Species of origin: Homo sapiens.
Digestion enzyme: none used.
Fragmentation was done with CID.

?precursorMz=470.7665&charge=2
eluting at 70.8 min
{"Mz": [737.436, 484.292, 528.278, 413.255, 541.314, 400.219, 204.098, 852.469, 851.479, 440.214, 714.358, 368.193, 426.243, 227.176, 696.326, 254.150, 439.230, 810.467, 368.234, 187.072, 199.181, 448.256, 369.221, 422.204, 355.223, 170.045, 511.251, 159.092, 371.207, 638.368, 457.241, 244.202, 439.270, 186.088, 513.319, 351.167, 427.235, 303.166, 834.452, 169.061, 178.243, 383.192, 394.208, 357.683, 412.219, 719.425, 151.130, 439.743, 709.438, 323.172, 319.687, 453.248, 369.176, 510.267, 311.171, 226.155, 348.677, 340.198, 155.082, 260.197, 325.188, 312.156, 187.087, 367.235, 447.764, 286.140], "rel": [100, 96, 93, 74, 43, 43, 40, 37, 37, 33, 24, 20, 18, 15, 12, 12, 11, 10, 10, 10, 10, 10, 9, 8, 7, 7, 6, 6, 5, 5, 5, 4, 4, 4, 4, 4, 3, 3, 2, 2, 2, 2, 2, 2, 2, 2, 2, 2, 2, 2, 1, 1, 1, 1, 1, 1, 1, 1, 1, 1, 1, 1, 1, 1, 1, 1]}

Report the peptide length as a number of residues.
9 amino acid residues.

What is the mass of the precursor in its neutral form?
Taking the proton mass 1.00728 off the m/z and then multiplying by 2 gives 939.518 Da.

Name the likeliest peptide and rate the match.
* LLWAGPVNA, secure, 99%

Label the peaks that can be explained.
155.082  int. GP
159.092  W immonium
186.088  y2-H2O
187.072  y2-NH3
199.181  a2
204.098  y2
227.176  b2
254.150  int. GPV
286.140  y3-NH3
303.166  y3
311.171  int. PVN
325.188  int. AGPV
368.193  int. GPVN
371.207  int. LWA
383.192  y4-NH3
400.219  y4
413.255  b3
440.214  y5-NH3
457.241  y5
484.292  b4
511.251  y6-NH3
513.319  a5
528.278  y6
541.314  b5
638.368  b6
709.438  a7
714.358  y7
719.425  b7-H2O
737.436  b7
834.452  b8-NH3
851.479  b8

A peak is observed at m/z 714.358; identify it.
Identity of m/z 714.358: y7 - the last 7 residues (WAGPVNA), charge 1+.

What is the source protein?
T cell receptor beta variable 6-2 (TRBV6-2, A0A0J9YXY3), residues 13 to 21 (shared; other genes: 4).